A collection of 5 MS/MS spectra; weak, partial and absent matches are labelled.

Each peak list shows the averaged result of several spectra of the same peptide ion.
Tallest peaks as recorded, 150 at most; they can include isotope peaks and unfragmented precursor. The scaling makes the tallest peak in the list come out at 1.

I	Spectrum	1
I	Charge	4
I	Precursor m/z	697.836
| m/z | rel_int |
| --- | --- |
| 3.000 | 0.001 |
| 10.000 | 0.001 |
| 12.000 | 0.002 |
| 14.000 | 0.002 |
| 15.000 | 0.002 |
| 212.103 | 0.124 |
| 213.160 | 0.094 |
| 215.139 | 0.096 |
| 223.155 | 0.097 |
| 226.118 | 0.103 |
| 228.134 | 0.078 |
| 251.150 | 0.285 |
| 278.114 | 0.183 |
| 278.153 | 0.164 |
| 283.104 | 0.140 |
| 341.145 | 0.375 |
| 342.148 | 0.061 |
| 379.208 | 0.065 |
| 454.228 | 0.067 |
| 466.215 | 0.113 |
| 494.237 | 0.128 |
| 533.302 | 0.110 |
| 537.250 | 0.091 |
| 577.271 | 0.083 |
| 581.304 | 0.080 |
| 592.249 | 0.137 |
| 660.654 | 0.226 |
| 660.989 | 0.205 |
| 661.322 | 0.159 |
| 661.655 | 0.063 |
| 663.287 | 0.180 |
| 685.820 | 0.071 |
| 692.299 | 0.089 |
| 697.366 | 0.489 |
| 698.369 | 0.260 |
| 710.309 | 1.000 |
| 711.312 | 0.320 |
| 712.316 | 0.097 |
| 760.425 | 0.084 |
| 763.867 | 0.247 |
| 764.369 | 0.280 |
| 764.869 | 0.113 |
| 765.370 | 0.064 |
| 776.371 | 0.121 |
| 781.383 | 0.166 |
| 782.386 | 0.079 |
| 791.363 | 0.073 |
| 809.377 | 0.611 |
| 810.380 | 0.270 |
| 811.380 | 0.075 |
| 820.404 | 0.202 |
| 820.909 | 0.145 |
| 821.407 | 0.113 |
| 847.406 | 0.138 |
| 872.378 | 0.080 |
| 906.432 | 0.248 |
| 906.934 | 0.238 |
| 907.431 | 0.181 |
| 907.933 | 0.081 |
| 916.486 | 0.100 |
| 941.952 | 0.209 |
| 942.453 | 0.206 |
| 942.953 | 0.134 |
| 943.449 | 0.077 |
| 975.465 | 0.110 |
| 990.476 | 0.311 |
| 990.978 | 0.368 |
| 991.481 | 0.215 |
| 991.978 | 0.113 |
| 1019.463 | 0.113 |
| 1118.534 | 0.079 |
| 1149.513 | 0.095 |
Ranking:
* HLGADTDVPAGDIGVGGREVGFMAGMMK (high, 90%)
Annotation: 710.309 = b7 | 809.377 = b8 | 341.145 = int. PAGD | 990.978 = y20++ isotope | 711.312 = b7 isotope | 990.476 = y20++ | 251.150 = b2 | 764.369 = y15++ isotope | 810.380 = b8 isotope | 906.432 = b9 | 763.867 = y15++ | 660.654 = y20+++ | 991.481 = y20++ 2nd isotope | 941.952 = y19++ | 942.453 = y19++ isotope | 660.989 = y20+++ isotope | 820.404 = y16++ | 907.431 = b9 isotope | 781.383 = a8 | 278.153 = y2 | 661.322 = y20+++ 2nd isotope | 820.909 = y16++ isotope | 942.953 = y19++ 2nd isotope | 494.237 = b5 | 466.215 = y4 | 764.869 = y15++ 2nd isotope | 991.978 = y20++ 3rd isotope | 821.407 = y16++ 2nd isotope | 226.118 = int. PAG | 223.155 = a2 | 712.316 = b7 2nd isotope | 1149.513 = b12 | 537.250 = y5 | 692.299 = b7-H2O | 577.271 = b6-H2O | 872.378 = y8 | 782.386 = a8 isotope | 943.449 = y19++ 3rd isotope | 811.380 = b8 2nd isotope | 791.363 = b8-H2O | 685.820 = y13++ | 454.228 = int. PAGDI | 379.208 = b4 | 765.370 = y15++ 3rd isotope | 661.655 = y20+++ 3rd isotope | 342.148 = int. PAGD isotope

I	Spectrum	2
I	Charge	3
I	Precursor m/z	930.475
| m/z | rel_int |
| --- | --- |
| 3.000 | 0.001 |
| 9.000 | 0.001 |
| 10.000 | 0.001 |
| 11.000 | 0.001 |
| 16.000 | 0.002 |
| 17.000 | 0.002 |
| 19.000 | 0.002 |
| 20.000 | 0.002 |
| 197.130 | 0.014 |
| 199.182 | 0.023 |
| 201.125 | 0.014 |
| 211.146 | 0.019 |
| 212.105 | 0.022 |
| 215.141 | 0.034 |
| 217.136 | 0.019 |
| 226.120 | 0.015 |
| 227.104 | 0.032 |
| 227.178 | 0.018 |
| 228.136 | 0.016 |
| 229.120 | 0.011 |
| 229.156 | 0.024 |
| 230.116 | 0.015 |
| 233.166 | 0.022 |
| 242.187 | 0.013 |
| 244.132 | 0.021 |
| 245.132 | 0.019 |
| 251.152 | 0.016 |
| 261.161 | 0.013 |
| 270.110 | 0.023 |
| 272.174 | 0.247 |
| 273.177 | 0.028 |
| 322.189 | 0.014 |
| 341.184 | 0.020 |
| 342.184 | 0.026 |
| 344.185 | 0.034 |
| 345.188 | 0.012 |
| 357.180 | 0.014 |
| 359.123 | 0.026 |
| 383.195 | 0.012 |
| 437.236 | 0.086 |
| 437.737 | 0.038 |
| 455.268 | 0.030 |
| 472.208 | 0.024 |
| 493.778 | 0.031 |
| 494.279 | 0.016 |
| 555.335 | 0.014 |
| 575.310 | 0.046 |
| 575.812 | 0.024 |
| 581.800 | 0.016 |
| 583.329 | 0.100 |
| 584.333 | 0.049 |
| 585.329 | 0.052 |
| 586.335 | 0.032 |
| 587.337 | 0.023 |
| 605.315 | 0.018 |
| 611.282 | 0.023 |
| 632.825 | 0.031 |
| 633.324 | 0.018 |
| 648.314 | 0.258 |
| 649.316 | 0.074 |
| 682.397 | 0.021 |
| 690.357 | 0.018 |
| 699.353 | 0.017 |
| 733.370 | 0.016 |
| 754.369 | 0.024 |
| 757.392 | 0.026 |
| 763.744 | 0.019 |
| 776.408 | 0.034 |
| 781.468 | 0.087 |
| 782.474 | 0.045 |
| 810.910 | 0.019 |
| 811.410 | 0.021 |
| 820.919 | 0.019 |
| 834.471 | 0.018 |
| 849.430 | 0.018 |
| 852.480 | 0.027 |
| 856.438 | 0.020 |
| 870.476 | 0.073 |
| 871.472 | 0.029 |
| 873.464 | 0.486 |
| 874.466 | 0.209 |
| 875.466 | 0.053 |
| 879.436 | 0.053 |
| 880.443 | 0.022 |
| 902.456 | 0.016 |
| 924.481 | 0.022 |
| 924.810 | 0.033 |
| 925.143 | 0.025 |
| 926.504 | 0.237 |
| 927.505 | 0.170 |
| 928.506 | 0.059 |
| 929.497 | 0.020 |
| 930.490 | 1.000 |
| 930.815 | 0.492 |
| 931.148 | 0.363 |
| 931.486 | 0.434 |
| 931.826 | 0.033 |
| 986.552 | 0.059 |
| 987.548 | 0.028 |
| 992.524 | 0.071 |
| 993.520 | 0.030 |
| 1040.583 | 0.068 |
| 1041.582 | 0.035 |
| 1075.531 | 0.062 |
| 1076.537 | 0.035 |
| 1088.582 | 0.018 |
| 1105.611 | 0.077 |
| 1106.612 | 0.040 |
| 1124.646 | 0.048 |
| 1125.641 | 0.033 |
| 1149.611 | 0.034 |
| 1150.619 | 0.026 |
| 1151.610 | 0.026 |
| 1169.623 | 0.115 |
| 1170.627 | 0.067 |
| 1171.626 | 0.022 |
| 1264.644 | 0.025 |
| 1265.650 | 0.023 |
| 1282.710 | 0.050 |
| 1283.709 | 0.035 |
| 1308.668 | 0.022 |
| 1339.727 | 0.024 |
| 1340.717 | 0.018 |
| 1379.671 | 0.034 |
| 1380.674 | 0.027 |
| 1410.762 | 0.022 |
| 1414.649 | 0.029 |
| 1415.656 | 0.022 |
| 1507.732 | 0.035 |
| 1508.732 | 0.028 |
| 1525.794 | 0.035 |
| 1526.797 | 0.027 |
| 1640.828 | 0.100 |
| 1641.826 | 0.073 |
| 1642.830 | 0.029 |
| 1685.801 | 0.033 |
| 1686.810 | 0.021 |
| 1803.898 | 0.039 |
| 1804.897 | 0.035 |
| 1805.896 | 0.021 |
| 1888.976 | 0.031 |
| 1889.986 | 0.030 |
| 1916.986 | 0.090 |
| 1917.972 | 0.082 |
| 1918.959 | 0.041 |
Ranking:
* GSELDRVLGLELGADDYLPKPFNDR (very high, 99%)
Annotation: 930.490 = precursor+++ | 930.815 = precursor+++ isotope | 873.464 = y7 | 931.486 = precursor+++ 3rd isotope | 931.148 = precursor+++ 2nd isotope | 648.314 = y5 | 874.466 = y7 isotope | 1169.623 = b11 | 1640.828 = b16 | 1916.986 = b18 | 437.236 = y7++ | 1917.972 = b18 isotope | 649.316 = y5 isotope | 870.476 = b8 | 1641.826 = b16 isotope | 1040.583 = b10 | 1170.627 = b11 isotope | 986.552 = y8 | 875.466 = y7 2nd isotope | 1282.710 = b12 | 584.333 = int. PKPFN | 575.310 = y9++ | 1918.959 = b18 2nd isotope | 1803.898 = b17 | 437.737 = y7++ isotope | 1507.732 = y13 | 1525.794 = b15 | 1283.709 = b12 isotope | 1804.897 = b17 isotope | 1041.582 = b10 isotope | 1379.671 = y11 | 776.408 = y6 | 1149.611 = y9 | 924.810 = precursor-H2O+++ isotope | 632.825 = y10++ | 1888.976 = a18 | 493.778 = y8++ | 1889.986 = a18 isotope | 1642.830 = b16 2nd isotope | 871.472 = b8 isotope | 987.548 = y8 isotope | 1508.732 = y13 isotope | 1526.797 = b15 isotope | 1380.674 = y11 isotope | 359.123 = int. GADD | 757.392 = b7 | 1150.619 = y9 isotope | 1151.610 = y9 2nd isotope | 1264.644 = y10 | 925.143 = precursor-H2O+++ 2nd isotope | 754.369 = y13++ | 1339.727 = b13 | 575.812 = y9++ isotope | 1265.650 = y10 isotope | 1410.762 = b14 | 924.481 = precursor-H2O+++ | 1171.626 = b11 2nd isotope | 1805.896 = b17 2nd isotope | 811.410 = y14++ isotope | 856.438 = y7-NH3 | 810.910 = y14++ | 217.136 = int. PF-CO | 820.919 = b16++ | 211.146 = int. LP | 245.132 = int. PF | 1340.717 = b13 isotope | 633.324 = y10++ isotope | 699.353 = int. PKPFND | 902.456 = b17++ | 494.279 = y8++ isotope | 201.125 = int. LD-CO | 357.180 = int. LGAD | 229.120 = int. LD

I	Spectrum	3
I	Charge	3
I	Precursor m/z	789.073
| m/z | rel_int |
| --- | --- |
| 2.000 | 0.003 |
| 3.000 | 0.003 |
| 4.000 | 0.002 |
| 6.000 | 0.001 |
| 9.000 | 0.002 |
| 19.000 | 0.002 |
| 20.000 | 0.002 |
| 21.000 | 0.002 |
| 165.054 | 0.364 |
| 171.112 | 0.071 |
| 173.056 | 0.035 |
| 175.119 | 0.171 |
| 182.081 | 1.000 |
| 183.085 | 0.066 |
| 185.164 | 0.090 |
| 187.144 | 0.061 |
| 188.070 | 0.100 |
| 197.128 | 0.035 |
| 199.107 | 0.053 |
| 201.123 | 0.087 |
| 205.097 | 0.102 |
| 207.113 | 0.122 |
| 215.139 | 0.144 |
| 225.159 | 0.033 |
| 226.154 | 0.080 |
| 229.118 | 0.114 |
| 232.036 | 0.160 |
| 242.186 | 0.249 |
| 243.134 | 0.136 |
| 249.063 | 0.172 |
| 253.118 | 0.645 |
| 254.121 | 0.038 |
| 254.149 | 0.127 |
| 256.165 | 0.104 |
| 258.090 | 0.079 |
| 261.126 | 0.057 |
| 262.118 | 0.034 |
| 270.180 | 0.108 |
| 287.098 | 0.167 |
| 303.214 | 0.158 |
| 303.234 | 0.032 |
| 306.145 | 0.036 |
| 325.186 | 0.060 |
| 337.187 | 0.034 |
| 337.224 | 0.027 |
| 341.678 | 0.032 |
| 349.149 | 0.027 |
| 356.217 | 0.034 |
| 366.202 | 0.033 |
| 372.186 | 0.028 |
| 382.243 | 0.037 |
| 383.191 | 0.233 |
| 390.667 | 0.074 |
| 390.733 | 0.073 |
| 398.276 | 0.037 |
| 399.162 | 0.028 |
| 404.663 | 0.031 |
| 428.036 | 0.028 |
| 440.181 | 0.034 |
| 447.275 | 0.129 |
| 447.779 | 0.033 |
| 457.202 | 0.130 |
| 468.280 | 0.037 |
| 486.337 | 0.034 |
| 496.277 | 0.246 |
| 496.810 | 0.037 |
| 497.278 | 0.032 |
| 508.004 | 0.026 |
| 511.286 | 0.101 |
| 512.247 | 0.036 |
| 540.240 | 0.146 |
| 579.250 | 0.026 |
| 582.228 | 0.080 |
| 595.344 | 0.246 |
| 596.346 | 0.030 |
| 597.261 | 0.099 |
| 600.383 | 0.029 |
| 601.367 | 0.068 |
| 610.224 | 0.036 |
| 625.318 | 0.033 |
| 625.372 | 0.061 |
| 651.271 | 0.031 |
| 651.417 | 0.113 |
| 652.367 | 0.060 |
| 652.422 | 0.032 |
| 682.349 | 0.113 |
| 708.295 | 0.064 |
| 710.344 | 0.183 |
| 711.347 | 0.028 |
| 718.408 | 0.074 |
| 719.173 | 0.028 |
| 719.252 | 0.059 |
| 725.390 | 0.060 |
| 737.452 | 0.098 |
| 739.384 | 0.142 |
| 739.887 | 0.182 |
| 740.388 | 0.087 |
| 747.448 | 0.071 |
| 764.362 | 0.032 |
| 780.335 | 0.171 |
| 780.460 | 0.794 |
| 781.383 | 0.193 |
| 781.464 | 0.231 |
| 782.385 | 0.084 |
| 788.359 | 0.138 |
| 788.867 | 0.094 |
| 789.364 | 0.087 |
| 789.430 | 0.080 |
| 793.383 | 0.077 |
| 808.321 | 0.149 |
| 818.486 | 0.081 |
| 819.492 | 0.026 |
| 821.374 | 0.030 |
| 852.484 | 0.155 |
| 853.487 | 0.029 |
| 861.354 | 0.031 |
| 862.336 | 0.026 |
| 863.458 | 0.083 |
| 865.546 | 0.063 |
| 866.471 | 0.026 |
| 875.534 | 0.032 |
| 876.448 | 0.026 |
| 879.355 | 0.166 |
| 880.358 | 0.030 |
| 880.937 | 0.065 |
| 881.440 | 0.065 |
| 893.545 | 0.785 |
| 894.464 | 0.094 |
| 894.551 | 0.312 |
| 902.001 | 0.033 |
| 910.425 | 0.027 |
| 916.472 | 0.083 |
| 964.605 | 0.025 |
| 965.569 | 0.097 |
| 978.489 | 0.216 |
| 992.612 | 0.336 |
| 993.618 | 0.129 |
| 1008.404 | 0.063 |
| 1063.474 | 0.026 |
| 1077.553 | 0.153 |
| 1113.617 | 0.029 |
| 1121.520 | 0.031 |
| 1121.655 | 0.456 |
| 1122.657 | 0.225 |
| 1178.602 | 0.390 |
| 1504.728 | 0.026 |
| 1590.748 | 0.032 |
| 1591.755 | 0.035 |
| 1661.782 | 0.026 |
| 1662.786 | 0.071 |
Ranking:
* GVLKPGVELVEPTS[Phospho]GNTGIALAY (very low, 35%)
* GVLKPGVELVEPTSGNT[Phospho]GIALAY (very low, 25%)
* GVLKPGVELVEPT[Phospho]SGNTGIALAY (very low, 25%)
Too few site-determining ions to place the modification firmly.
Annotation, assuming the first: 182.081 = y1 | 780.460 = b8 | 893.545 = b9 | 253.118 = y2 | 1121.655 = b11 | 992.612 = b10 | 894.551 = b9 isotope | 242.186 = a3 | 496.277 = int. PGVEL | 595.344 = int. PGVELV | 383.191 = int. PGVE | 781.464 = b8 isotope | 1122.657 = b11 isotope | 993.618 = b10 isotope | 447.275 = b9++ | 254.149 = int. PGV | 651.417 = b7 | 270.180 = b3 | 256.165 = int. ALA | 390.733 = b8++ | 183.085 = y1 isotope | 865.546 = a9 | 254.121 = y2 isotope | 382.243 = int. KPGV | 398.276 = b4 | 496.810 = b10++ | 366.202 = y3 | 447.779 = b9++ isotope | 497.278 = int. PGVEL isotope | 875.534 = b9-H2O | 652.422 = b7 isotope | 596.346 = int. PGVELV isotope | 964.605 = a10

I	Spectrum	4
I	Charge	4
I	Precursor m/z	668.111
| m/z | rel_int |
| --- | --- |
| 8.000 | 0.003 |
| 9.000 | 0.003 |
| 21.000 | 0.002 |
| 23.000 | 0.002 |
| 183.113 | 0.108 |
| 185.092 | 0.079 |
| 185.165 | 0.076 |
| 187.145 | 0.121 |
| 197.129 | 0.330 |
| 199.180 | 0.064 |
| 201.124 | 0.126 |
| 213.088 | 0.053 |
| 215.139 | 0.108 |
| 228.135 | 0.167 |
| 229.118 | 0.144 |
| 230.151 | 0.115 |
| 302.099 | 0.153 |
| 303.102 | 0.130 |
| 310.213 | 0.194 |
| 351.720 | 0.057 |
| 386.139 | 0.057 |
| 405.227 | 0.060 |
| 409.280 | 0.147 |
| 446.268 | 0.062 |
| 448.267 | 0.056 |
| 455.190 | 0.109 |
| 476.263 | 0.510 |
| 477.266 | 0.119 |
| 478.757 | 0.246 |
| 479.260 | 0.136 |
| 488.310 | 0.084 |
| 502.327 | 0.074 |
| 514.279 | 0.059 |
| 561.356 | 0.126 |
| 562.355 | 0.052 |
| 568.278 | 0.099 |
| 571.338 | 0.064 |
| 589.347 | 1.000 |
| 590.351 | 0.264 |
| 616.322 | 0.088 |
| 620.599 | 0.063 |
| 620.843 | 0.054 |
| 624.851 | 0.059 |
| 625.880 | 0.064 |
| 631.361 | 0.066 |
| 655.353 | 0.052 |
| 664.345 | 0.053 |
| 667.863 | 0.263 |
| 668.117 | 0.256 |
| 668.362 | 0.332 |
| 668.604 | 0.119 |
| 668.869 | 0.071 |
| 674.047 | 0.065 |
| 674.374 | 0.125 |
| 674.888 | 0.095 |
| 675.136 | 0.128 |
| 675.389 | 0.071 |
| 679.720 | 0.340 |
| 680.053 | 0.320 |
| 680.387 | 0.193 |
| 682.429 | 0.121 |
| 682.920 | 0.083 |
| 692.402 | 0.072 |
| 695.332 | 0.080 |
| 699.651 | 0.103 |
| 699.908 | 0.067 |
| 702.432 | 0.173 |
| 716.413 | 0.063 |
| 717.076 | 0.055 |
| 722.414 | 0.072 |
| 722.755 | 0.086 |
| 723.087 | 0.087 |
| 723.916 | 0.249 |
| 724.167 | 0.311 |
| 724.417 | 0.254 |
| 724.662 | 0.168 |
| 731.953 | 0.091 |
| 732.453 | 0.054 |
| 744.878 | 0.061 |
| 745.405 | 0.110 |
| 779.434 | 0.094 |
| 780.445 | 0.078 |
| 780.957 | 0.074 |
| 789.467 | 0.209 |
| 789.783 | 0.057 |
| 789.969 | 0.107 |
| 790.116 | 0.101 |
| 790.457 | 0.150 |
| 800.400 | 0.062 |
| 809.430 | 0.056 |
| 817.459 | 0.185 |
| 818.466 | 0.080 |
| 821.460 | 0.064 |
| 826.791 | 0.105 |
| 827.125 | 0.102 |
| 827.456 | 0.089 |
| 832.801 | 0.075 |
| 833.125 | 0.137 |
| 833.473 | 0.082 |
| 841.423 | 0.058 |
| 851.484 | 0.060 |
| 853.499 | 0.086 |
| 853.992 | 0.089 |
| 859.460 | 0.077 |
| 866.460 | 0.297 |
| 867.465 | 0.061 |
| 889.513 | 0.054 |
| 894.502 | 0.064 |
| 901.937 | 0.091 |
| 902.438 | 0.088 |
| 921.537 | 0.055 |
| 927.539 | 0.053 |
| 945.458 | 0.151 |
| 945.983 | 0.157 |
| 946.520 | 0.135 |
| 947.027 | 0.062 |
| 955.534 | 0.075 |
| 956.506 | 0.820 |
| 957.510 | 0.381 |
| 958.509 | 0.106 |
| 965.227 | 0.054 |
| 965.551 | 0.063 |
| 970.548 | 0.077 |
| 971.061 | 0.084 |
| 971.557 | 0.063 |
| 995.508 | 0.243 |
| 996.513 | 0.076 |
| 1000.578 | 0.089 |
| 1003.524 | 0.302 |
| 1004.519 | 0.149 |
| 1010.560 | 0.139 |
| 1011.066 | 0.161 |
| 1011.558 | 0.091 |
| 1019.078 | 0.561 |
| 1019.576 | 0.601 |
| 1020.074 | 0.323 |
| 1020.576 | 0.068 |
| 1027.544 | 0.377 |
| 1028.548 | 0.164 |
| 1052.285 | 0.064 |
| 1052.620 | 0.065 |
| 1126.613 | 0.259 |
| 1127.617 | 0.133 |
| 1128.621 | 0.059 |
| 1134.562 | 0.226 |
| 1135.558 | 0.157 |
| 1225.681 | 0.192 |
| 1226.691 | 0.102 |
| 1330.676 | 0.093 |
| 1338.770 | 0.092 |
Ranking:
* HGPLALIDADMPVIVVAPN[Deamidated]NELLEK (high, 85%)
* HGPLALIDADMPVIVVAPNN[Deamidated]ELLEK (very low, 10%)
Too few site-determining ions to place the modification firmly.
Annotation, assuming the first: 589.347 = b6 | 476.263 = b5 | 668.362 = precursor++++ isotope | 1003.524 = b10 | 590.351 = b6 isotope | 668.117 = precursor++++ | 1134.562 = b11 | 789.467 = a8 | 310.213 = int. PVI | 817.459 = b8 | 702.432 = b7 | 1135.558 = b11 isotope | 302.099 = int. DAD | 1004.519 = b10 isotope | 409.280 = int. PVIV | 561.356 = a6 | 668.604 = precursor++++ 2nd isotope | 477.266 = b5 isotope | 745.405 = y6 | 1330.676 = b13 | 616.322 = b12++ | 818.466 = b8 isotope | 502.327 = y4 | 631.361 = y5 | 571.338 = b6-H2O | 821.460 = b16++ | 405.227 = b4 | 351.720 = b7++ | 448.267 = a5 | 562.355 = a6 isotope

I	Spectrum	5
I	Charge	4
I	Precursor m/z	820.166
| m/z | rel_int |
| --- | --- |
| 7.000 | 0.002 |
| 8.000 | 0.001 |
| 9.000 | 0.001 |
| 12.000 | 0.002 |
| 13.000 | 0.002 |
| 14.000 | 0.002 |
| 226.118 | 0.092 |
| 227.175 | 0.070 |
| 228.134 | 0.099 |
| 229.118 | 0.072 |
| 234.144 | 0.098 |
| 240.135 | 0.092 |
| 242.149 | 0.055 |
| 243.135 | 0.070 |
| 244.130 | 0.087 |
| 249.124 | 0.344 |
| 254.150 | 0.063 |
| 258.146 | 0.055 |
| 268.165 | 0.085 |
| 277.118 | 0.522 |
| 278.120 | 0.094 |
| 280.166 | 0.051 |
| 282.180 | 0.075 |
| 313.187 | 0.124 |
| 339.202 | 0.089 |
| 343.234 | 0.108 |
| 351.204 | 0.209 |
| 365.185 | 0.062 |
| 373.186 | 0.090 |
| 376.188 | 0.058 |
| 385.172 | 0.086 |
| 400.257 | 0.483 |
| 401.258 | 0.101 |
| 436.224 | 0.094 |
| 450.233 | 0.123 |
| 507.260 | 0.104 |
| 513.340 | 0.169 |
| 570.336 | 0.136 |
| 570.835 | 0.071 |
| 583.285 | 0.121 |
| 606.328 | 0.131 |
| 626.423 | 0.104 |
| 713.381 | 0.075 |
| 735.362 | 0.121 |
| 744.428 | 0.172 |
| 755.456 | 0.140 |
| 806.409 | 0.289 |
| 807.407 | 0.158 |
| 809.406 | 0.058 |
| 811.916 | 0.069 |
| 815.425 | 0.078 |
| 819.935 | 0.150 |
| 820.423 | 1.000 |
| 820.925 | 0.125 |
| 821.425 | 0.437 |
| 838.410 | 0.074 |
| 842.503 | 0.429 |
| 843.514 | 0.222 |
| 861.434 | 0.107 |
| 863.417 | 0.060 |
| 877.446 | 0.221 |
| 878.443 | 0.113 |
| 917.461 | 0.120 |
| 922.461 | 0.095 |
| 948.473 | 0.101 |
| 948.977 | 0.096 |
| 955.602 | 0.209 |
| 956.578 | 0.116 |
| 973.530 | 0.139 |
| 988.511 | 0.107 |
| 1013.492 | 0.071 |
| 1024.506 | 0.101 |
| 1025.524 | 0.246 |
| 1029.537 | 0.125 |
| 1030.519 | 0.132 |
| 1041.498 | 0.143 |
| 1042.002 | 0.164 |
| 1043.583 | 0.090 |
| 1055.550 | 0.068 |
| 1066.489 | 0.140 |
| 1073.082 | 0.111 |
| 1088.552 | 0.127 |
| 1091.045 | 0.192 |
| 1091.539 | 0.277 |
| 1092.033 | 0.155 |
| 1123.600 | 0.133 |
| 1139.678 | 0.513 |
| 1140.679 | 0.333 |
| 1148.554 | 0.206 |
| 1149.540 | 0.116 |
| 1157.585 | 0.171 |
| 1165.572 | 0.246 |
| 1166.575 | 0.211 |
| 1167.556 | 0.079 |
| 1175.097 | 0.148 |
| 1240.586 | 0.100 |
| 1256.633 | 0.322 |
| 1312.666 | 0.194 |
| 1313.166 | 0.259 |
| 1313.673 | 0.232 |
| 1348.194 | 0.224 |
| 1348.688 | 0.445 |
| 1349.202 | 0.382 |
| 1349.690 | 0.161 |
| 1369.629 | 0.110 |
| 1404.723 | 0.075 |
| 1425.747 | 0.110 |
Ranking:
* GVSFFNSVGGNVVAQVTGMGDN[Deamidated]PSLSELIGPVK (high, 85%)
Annotation: 1139.678 = y11 | 400.257 = y4 | 842.503 = y8 | 1140.679 = y11 isotope | 1165.572 = b12 | 843.514 = y8 isotope | 1166.575 = b12 isotope | 955.602 = y9 | 1148.554 = b12-NH3 | 513.340 = y5 | 1066.489 = b11 | 755.456 = y7 | 570.336 = y11++ | 313.187 = int. NVV | 1149.540 = b12-NH3 isotope | 343.234 = y3 | 626.423 = y6 | 401.258 = y4 isotope | 226.118 = b3-H2O | 240.135 = int. VTG-H2O | 373.186 = b4-H2O | 244.130 = b3 | 268.165 = int. IGP | 838.410 = b8 | 570.835 = y11++ isotope | 254.150 = int. GPV | 258.146 = int. VTG

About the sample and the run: The sample was prepared from Escherichia coli. Fragmentation method: HCD.